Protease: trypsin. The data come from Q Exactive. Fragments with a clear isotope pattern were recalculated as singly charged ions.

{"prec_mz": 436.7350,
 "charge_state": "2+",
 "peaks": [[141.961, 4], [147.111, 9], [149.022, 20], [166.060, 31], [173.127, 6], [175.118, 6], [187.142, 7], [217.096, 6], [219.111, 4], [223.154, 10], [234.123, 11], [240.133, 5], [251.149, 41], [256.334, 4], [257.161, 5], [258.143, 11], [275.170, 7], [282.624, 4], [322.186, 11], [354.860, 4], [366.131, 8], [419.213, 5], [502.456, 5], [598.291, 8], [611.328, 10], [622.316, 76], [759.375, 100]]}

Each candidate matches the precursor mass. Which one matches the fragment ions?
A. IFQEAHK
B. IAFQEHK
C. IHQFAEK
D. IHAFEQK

D fits best. b and y ions matched in the spectrum: 2 for A, 2 for B, 4 for C and 7 for D.

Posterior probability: 98%
Peak identities: y6 = 759.375, y5 = 622.316, b2 = 251.149, b3 = 322.186, y2-NH3 = 258.143, a2 = 223.154, y1 = 147.111, b5 = 598.291, y2 = 275.170, y2-H2O = 257.161, int(AF) = 219.111